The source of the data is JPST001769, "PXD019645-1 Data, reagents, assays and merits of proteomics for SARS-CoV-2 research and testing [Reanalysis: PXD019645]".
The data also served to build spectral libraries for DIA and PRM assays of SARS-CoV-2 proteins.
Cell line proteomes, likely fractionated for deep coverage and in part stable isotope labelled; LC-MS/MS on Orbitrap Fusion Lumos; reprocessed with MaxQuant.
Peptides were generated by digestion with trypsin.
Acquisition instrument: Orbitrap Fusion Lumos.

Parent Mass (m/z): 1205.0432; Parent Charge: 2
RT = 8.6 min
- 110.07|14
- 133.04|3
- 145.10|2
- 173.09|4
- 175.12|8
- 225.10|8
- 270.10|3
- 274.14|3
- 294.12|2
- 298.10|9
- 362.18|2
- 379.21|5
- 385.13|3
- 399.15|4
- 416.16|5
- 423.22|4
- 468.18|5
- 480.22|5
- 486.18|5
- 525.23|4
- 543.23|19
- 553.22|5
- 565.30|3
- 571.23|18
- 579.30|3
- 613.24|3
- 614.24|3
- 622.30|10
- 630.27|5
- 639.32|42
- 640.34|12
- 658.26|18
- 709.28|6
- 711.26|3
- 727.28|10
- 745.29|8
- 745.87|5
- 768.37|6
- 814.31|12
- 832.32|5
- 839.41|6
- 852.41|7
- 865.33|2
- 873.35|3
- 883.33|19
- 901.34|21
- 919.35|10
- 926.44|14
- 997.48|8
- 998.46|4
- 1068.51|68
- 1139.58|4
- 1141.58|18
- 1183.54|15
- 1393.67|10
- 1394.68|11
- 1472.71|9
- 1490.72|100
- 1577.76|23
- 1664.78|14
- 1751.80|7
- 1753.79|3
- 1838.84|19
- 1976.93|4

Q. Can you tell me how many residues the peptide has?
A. Length: 23 residues.

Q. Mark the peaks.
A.
y1	175.12
y3	379.21
y5	639.32
y6	768.37
y7	839.41
y8	926.44
y9	997.48
y10	1068.51
y11	1183.54
y13	1393.67
y14	1490.72
y14^2	745.87
y15	1577.76
y16	1664.78
y17	1751.80
y18	1838.84
b2	173.09
b3	274.14
b5	571.23
b6	658.26
b7	745.29
b8	832.32
b9	919.35
y3-17	362.18
y5-17	622.30
y14-18	1472.71
b4-18	416.16
b5-18	553.22
b7-18	727.28
b8-18	814.31
b9-18	901.34
a2	145.10
a5	543.23
a6	630.27
internal HS	225.10
internal C[Carbamidomethyl]H-28	270.10
internal C[Carbamidomethyl]H	298.10
internal C[Carbamidomethyl]HS	385.13
internal TC[Carbamidomethyl]H	399.15
internal PPID	423.22
internal PPIDAA	565.30
Imm-H	110.07
Imm-C(cam)	133.04
y13+i	1394.68

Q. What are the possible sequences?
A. {"TATC[Carbamidomethyl]HSSSSPPIDAASAEPYGFR": 0.99}

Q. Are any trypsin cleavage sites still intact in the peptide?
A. Zero missed sites.

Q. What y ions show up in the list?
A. y1, y3, y5, y6, y7, y8, y9, y10, y11, y13, y14, y15, y16, y17 and y18.

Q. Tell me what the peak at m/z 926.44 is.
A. Peak at m/z 926.44, assigned y8: the last 8 residues (SAEPYGFR), charge 1+.